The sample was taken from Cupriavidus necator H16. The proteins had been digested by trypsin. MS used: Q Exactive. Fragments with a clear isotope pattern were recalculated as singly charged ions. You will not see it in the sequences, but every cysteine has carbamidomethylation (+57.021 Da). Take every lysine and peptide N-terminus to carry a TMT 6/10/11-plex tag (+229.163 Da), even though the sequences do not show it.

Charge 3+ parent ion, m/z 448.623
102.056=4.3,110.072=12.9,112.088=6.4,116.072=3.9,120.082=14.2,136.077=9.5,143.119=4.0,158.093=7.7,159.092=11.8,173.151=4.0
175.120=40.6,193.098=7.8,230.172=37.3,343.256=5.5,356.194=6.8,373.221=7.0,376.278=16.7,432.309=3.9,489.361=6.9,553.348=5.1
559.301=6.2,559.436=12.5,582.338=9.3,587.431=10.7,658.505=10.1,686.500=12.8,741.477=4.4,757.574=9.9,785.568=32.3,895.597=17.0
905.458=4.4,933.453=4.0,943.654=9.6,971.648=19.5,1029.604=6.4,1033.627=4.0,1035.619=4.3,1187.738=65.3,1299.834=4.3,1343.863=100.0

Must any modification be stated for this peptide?
No, nothing to report.

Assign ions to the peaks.
y1 = 175.120 | y3 = 373.221 | y4 = 559.301 | b1 = 587.431 | b2 = 686.500 | b3 = 785.568 | b4 = 971.648 | y1-17 = 158.093 | y3-17 = 356.194 | a1 = 559.436 | a2 = 658.505 | a3 = 757.574 | a4 = 943.654 | parent = 1343.863 | immonium R-17 = 112.088 | immonium W = 159.092 | intact tag = 230.172

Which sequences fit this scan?
KVVWPTR, firm

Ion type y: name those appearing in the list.
y1, y3 and y4.

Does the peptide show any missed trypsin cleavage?
Missed cleavage count: 1; located after K1.

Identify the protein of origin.
Protein translocase subunit SecE (secE, Q0K600), residues 80 to 86.